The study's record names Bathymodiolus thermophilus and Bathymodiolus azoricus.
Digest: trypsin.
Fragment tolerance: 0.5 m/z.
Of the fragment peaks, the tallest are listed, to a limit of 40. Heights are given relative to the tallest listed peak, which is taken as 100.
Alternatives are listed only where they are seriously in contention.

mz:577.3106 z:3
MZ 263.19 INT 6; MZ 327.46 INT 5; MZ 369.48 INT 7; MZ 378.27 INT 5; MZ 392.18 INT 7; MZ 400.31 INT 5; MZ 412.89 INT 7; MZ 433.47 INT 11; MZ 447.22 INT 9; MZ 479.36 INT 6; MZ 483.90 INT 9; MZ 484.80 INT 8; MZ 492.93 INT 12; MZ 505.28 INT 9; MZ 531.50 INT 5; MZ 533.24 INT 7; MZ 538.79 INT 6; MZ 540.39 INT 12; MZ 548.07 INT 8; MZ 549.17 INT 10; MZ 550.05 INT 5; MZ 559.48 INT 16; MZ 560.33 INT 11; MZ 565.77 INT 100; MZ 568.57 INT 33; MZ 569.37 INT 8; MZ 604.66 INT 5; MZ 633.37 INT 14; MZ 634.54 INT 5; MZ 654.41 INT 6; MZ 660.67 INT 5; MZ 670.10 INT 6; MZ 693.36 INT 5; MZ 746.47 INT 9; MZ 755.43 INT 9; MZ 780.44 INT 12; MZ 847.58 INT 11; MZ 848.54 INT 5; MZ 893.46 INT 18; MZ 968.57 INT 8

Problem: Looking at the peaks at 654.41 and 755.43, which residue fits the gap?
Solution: The step is 101.02; threonine (T) has residue mass 101.05 and matches it.

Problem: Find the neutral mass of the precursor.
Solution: 1728.910 Da, from (m/z − 1.00728) × 3.

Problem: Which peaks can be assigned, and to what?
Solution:
y4: 392.18
y5 +I: 505.28
y6 +Q: 633.37
y7 +I: 746.47
y8 +T: 847.58
y11²⁺ +TGA: 538.79
b6: 654.41
b7 +T: 755.43
b7²⁺: 378.27
b10²⁺ +GAT: 492.93
b11²⁺ +I: 549.17
b13²⁺ +QI: 670.10
y10-H2O²⁺: 479.36
b9-H2O²⁺: 433.47
b10-H2O²⁺: 483.90
b11-H2O²⁺: 540.39
y6 iso1: 634.54
y8 iso1: 848.54

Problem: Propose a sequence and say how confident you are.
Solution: TGRNPQTGATIQISASK
Estimated probability: 99%